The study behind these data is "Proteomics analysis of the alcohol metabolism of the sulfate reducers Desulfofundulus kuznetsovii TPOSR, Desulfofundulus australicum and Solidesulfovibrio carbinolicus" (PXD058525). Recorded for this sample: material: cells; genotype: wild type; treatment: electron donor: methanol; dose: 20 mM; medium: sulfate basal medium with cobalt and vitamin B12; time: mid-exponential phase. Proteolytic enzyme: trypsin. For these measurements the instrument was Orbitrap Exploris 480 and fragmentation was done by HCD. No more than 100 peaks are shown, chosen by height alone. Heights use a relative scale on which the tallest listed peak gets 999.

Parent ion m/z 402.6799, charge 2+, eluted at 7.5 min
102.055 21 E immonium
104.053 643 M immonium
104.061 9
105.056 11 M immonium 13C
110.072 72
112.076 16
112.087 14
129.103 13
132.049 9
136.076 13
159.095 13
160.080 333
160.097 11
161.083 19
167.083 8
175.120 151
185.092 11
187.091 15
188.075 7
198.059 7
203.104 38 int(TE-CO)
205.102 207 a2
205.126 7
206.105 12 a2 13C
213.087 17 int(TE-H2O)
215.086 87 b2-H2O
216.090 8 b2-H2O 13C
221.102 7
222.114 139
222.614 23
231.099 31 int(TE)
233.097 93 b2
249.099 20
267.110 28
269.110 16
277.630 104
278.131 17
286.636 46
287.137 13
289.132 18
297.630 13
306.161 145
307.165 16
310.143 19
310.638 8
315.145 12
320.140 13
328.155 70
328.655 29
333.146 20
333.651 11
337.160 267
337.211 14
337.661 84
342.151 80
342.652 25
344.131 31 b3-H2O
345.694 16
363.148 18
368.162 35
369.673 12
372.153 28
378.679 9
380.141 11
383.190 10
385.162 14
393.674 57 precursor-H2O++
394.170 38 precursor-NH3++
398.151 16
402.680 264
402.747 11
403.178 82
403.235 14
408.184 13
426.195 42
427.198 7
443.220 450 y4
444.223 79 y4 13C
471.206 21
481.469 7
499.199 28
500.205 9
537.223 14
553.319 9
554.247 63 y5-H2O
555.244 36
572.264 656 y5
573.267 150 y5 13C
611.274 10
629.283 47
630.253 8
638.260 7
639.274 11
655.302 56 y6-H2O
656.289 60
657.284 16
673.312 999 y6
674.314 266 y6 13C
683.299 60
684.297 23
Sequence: MTEEPTP
Chance of being right: 0.55